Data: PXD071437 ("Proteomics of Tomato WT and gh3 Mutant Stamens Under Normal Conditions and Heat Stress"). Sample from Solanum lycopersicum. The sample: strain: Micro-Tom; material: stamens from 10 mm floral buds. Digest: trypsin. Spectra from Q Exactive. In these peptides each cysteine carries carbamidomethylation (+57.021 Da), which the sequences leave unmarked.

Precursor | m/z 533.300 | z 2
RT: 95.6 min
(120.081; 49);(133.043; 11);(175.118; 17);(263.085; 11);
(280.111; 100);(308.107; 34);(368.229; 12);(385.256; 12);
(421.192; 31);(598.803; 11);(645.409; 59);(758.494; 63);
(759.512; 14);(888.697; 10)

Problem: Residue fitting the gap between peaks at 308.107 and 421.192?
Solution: Gap 113.085: leucine or isoleucine (L/I), residue mass 113.084.

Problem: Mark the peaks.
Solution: 175.118 (y1 +R), 385.256 (y3 +PI), 645.409 (y5 +IF), 758.494 (y6 +L), 308.107 (b2 +CF), 421.192 (b3 +L), 368.229 (y3-17), 133.043 (a1), 280.111 (a2), 120.081 (immonium F)

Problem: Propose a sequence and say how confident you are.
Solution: CFLIFPIR
Confidence in the match: 99%
Lower-ranked matches: none

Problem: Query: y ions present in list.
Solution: y1, y3, y5 and y6.

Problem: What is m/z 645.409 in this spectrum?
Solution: m/z: 645.409 | Ion: y5 | Description: the last 5 residues (IFPIR), charge 1+

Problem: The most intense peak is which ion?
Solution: Identity of m/z 280.111: a2 - the first 2 residues (CF), charge 1+, minus CO.

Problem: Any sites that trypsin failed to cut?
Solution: None.